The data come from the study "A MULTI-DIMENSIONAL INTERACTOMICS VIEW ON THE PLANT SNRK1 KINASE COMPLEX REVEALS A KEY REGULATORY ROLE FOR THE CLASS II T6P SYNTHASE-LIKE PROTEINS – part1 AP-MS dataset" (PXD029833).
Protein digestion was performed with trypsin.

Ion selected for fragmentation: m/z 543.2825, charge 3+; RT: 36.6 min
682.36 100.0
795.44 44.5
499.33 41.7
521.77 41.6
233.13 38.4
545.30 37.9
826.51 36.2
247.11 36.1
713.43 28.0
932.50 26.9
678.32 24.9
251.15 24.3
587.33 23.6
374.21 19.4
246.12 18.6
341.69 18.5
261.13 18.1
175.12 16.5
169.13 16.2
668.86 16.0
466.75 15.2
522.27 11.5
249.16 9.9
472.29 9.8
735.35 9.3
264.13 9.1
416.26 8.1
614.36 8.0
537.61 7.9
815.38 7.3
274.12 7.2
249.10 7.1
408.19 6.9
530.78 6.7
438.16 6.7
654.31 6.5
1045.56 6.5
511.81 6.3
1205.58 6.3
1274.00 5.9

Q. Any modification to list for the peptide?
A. No.

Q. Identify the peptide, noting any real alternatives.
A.
1) QYYLQHIHELQR - 0.99

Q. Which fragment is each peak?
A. 175.12 y1, 416.26 y3, 545.30 y4, 682.36 y5, 341.69 y5^2, 795.44 y6, 932.50 y7, 466.75 y7^2, 530.78 y8^2, 587.33 y9^2, 668.86 y10^2, 521.77 y8-H2O^2, 522.27 y8-NH3^2, 274.12 b2-H2O, 438.16 b3-NH3, 678.32 b5-H2O, 815.38 b6-H2O, 408.19 b6-H2O^2, 264.13 a2, 251.15 internal-HI

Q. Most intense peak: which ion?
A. Ion y5 is the peak at m/z 682.36: the last 5 residues (HELQR), charge 1+.

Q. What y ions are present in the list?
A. y1, y3, y4, y5, y6, y7, y8, y9 and y10.

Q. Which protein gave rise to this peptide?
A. 26S proteasome regulatory subunit 8 homolog A (RPT6A, Q9C5U3), residues 34 to 45.

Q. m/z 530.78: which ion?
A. m/z 530.78 corresponds to y8^2, i.e. the last 8 residues (QHIHELQR), charge 2+.